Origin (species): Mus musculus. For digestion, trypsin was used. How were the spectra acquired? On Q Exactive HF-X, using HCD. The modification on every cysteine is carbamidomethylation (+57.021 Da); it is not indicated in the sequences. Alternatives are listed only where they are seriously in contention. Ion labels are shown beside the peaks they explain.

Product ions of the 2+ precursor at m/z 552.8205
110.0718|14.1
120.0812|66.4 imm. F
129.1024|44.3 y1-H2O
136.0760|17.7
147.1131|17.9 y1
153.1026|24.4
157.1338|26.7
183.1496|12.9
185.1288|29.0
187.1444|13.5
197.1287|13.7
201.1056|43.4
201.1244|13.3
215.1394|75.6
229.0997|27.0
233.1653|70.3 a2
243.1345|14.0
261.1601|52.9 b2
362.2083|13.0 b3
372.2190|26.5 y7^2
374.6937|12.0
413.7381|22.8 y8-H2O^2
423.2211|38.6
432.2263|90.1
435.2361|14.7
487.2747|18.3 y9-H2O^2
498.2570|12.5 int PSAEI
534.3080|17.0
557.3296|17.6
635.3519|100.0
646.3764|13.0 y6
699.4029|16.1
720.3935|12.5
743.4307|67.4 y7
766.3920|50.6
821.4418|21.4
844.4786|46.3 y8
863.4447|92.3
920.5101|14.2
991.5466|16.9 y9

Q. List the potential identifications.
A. IFTPSAEIVK
Confidence: 99%

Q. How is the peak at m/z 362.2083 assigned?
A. For m/z 362.2083, the assignment is b3: the first 3 residues (IFT), charge 1+.

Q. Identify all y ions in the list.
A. y1, y6, y7, y8 and y9.